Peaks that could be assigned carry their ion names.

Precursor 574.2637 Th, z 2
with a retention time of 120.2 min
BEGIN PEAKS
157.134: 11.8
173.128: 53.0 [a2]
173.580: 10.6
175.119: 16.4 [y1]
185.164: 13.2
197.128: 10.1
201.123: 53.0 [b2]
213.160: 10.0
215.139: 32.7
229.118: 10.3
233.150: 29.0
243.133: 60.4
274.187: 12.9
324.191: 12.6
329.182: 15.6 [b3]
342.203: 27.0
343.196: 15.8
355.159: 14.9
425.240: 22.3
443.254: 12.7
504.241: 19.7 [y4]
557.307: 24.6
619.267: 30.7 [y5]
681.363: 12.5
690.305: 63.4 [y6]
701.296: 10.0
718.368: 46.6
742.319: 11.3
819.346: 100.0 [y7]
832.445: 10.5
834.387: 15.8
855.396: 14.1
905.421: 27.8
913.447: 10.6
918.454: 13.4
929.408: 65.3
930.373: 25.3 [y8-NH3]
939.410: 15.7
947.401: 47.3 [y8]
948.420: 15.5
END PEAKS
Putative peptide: SLQEADEAER [secure, 99%]
Chemical formula: C45H74N14O21
Theoretical neutral mass: 1146.5153 Da
Share of listed intensity explained: 41%
Protein: Peptide chain release factor 1 (prfA, A0A0V8RSS5)
Species: Schaalia odontolytica
Cleavage: one end was not made by the enzyme

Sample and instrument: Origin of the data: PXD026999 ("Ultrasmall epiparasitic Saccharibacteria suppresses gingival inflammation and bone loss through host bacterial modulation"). This one is from Schaalia odontolytica. Recorded for this sample: material: cell wall; medium: brain heart infusion (BHI) broth; time: 24 h growth; extract: mutanolysin-released cell wall proteins. Proteins were digested with trypsin. Analysis was carried out on Orbitrap Fusion.